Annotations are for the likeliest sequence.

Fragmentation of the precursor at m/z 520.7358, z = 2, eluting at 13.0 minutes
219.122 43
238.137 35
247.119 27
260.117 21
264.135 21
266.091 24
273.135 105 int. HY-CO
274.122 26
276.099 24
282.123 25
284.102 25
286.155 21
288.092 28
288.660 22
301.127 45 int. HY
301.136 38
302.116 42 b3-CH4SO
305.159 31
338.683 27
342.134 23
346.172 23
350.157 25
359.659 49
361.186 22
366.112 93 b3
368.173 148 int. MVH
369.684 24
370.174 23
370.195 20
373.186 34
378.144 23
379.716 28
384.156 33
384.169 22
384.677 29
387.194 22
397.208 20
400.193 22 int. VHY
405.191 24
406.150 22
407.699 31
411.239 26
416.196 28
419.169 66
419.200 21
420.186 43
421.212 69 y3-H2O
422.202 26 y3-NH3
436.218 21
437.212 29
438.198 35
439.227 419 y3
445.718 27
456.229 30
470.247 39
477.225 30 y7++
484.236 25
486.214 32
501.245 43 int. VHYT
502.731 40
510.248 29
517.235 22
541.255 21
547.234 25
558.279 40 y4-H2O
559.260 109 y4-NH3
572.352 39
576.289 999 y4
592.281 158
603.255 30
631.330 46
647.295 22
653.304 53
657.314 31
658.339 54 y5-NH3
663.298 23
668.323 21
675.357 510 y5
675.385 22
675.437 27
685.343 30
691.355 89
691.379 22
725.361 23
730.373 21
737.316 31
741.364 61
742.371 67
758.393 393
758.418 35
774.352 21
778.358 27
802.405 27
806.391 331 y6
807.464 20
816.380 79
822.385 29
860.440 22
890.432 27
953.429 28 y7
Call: SM(ox)MVHYTR
How sure: 65%
Lower-ranked matches: SMM(ox)VHYTR, 30%

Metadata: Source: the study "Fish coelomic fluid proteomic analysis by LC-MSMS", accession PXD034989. enzyme=trypsin. The peptides were measured on timsTOF Pro.